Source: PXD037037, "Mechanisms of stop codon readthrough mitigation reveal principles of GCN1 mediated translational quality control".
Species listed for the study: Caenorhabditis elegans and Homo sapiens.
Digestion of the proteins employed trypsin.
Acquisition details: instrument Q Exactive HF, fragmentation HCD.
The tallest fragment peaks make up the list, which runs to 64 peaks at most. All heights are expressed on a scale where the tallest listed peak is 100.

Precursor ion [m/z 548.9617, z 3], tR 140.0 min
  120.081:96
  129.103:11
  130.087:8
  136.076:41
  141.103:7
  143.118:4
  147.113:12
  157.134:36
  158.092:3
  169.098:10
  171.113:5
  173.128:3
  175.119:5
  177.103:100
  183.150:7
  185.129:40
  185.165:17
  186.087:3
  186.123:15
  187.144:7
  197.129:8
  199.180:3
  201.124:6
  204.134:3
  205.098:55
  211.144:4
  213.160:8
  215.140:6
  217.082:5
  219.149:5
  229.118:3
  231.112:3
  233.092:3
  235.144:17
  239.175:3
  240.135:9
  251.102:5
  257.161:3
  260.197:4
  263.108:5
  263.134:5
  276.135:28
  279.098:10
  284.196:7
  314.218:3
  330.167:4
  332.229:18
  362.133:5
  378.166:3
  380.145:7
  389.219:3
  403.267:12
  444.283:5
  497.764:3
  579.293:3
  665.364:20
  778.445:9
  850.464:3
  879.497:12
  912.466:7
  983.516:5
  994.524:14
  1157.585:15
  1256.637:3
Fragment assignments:
m/z 147.113: y1
m/z 332.229: y2
m/z 403.267: y3
m/z 665.364: y5
m/z 778.445: y6
m/z 879.497: y7
m/z 994.524: y8
m/z 497.764: y8 2+
m/z 1157.585: y9
m/z 579.293: y9 2+
m/z 205.098: b2
m/z 276.135: b3
m/z 389.219: b4
m/z 129.103: y1-H2O
m/z 130.087: y1-NH3
m/z 314.218: y2-H2O
m/z 177.103: a2
m/z 157.134: int(AL-CO)
m/z 185.129: int(AL)
m/z 185.165: int(LV-CO)
m/z 187.144: int(TI-CO)
m/z 197.129: int(TI-H2O)
m/z 201.124: int(ID-CO)
m/z 213.160: int(LV)
m/z 215.140: int(TI)
m/z 217.082: int(DT)
m/z 229.118: int(ID)
m/z 251.102: int(YD-CO)
m/z 257.161: int(AK[Carbamidomethyl])
m/z 279.098: int(YD)
m/z 284.196: int(ALV)
m/z 330.167: int(DTI)
m/z 362.133: int(YDT-H2O)
m/z 378.166: int(VYD)
m/z 380.145: int(YDT)
m/z 120.081: Imm-F
m/z 136.076: Imm-Y
Peptide call: GFALVYDTIDFAK[Carbamidomethyl]K
Match confidence: 75%
Alternative assignments: none
Precursor neutral mass: 1643.863 Da